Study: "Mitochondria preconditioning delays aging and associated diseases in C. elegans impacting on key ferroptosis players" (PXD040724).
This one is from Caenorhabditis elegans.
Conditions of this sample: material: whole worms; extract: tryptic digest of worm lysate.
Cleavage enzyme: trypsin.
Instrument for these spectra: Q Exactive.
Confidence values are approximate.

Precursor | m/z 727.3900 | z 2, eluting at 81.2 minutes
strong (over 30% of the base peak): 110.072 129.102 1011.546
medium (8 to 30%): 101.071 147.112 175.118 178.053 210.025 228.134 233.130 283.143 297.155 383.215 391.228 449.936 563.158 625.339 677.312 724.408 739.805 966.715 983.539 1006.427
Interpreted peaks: 175.118 (y1), 383.215 (y3), 625.339 (y5), 724.408 (y6), 1011.546 (y9), 101.071 (immonium Q), 110.072 (immonium H)
Sequence: GGQSLSSLVLEHAR
Match probability: 90%
Next best: none
PTMs: none; Formula: C61H104N20O21; Share of listed intensity explained: 38%; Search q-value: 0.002; Protein match: TPR_MLP1_2 domain-containing protein (npp-21, Q5WRT9); Location: 372-385